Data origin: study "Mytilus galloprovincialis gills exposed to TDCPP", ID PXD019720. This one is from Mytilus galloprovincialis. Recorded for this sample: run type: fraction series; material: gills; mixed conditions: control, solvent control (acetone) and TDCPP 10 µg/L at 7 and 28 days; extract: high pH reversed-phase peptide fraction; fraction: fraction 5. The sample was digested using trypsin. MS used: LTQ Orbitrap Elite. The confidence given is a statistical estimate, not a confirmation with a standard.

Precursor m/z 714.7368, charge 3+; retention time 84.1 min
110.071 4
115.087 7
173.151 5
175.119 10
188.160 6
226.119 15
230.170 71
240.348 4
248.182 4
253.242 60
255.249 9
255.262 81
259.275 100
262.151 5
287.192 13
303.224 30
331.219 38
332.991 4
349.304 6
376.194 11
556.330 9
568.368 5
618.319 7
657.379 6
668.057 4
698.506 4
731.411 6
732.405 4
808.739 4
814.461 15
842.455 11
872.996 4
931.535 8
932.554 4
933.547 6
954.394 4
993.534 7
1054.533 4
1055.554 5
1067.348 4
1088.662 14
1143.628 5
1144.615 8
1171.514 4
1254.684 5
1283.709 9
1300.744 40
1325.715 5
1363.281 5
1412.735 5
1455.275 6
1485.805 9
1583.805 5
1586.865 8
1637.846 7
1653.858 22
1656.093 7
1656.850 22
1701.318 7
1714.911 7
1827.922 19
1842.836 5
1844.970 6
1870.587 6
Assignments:
175.119	y1
262.151	y2
376.194	y3
618.319	y5
731.411	y6
1088.662	y7
1300.744	y9
1485.805	y11
1586.865	y12
1714.911	y13
331.219	b1
556.330	b3
657.379	b4
842.455	b6
1054.533	b8
1283.709	y9-NH3
303.224	a1
814.461	a6
230.170	tag ion
Leading candidate: [TMT6plex]-TPQTGQPDK[TMT6plex]LLENSR (near certain)
Mods: a TMT 6/10/11-plex tag on the N-terminus and a TMT 6/10/11-plex tag on K9
Elemental formula: C86[13C]8H158N24[15N]2O30
Precursor mass error: +1.8 ppm
Bond coverage: 11 of 14
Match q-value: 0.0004
From protein: Tumor necrosis factor ligand superfamily member 10 (MGAL_10B073140, A0A8B6DWZ2)
Residues: 236-250
Species: Mytilus galloprovincialis
Residues whose order the peaks leave open: G5-Q6, P7-D8, L11-E12